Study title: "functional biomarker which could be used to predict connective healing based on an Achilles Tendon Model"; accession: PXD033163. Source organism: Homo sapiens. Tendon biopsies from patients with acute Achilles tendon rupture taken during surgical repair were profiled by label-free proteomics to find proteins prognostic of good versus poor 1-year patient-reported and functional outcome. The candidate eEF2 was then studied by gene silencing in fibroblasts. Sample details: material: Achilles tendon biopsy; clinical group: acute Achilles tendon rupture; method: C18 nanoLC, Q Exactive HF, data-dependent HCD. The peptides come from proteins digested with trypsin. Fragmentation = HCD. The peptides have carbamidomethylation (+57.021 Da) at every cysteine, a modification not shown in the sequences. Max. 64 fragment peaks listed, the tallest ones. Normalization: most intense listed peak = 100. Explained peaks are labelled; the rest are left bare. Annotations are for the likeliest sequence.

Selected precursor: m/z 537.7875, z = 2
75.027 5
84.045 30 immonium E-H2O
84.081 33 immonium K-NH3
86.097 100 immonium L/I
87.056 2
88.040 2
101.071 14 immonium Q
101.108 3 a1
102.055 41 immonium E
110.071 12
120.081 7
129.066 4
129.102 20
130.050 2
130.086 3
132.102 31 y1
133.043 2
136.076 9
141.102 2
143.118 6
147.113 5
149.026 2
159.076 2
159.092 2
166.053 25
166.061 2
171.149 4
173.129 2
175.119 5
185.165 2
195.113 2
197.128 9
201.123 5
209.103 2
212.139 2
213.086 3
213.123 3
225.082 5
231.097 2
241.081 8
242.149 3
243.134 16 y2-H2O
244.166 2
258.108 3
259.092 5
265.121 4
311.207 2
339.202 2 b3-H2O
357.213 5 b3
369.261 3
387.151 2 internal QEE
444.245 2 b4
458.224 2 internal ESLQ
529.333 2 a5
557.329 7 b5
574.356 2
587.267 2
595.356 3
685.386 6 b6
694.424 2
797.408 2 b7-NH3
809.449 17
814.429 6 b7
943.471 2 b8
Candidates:
#1 KVESLQEEI - 0.99
Molecular formula: C46H79N11O18
Monoisotopic mass: 1073.5605 Da
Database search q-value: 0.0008
Observed mass: 1073.560 Da
Peptide ends: one end was not made by the enzyme
Order not fixed by the main ion series: K1-E3